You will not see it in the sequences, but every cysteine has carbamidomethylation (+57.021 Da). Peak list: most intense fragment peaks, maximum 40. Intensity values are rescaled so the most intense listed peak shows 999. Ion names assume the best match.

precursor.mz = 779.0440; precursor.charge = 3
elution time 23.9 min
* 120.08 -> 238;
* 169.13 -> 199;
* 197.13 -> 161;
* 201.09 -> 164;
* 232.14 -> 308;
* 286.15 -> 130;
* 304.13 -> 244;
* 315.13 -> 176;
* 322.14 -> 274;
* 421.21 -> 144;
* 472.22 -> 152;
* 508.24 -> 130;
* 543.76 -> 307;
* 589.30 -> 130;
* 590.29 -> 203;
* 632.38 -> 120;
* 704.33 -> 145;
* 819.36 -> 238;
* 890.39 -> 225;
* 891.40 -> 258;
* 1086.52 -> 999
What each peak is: [(232.14, "y2 +GR"), (590.29, "y6"), (704.33, "y7 +N"), (819.36, "y8 +D"), (890.39, "y9 +A"), (1086.52, "y11 +PV"), (543.76, "y11++"), (322.14, "b3 +SSF"), (421.21, "b4 +V"), (508.24, "b5 +S"), (304.13, "b3-H2O"), (589.30, "b6-H2O"), (169.13, "internal-PV-CO"), (197.13, "internal-PV"), (315.13, "internal-GAGE"), (120.08, "immonium F")]
Proposed peptide: SSFVSVVGAGETQPVADNATGEGR
ID confidence: high
Close rivals: SSFVSVVGAGETQPVADNATADGR [very low]
More than one peptide fits the precursor and some of the fragments.
PTMs: none
Elemental formula: C97H155N29O38
Mass error: +0.6 ppm
Residues whose order the peaks leave open: S1-F3, V6-Q13, P14-V15, A19-E22, G23-R24

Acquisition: Sample details: material: biological traces on historical clothing; extract: SDS-PAGE single band, trypsin digest. Protease: trypsin. The instrument used was Orbitrap Astral.